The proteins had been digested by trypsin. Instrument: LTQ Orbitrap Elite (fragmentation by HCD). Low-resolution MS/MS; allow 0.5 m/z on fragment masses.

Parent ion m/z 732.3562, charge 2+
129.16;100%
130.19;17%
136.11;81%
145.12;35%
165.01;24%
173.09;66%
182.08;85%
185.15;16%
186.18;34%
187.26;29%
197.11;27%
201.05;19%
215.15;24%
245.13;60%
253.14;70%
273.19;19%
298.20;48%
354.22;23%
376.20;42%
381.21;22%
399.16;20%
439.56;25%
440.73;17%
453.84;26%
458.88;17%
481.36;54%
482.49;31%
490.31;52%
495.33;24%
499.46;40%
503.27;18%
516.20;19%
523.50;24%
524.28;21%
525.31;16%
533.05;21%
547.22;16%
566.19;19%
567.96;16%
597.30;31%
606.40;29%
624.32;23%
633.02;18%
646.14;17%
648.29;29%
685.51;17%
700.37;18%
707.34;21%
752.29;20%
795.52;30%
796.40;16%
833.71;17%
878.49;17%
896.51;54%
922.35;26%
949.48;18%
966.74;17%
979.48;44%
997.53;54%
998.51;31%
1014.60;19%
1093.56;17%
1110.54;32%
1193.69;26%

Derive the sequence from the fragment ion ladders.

Precursor record: m/z 732.3562 | charge 2+ | neutral mass 1462.698 Da.

y ions, from the C-terminus, starting at water plus a proton (19.018):
y1 182.08: +163.06 = Y
y2 253.14: +71.06 = A
y3 354.22: +101.08 = T
From the last y ion up to MH+: 1109.49 = a stretch of undetermined residues

b ladder, starting at 1.007 for a proton, read from the N-terminus:
b2 145.12: +144.11 = perhaps G + S (order unknown)
b3 273.19: +128.07 = K/Q
b? 648.29: +375.10 = a stretch of undetermined residues
b? 795.52: +147.23 = F
b? 896.51: +100.99 = T
b? 997.53: +101.02 = T
b? 1110.54: +113.01 = L/I
Step from the last b ion to MH+ less water: 335.15 = a stretch of undetermined residues

Together the steps give [144.11 Da](K/Q)[375.10 Da]FTTLTAY, with each open stretch written as its mass. Each L may be isoleucine.

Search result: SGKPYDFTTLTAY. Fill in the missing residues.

SG weighs 144.053, for the gap of 144.11.
PYD weighs 375.143, for the gap of 375.10.
Total: 1462.698 Da calculated, 1462.698 Da from the precursor.

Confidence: 0.99
Assigned peaks:
ion	m/z
y1	182.08
immonium Y	136.11
y2	253.14
a3	245.13
b8	896.51
b9	997.53
b9-H2O	979.48
b9^2	499.46
b2	145.12
b10	1110.54
b9 M+1	998.51
b7	795.52
b6	648.29
b11^2	606.40
b11-H2O	1193.69
y3	354.22
b3	273.19
b5-NH3	516.20
b8-H2O	878.49
b10-NH3	1093.56
b7 M+1	796.40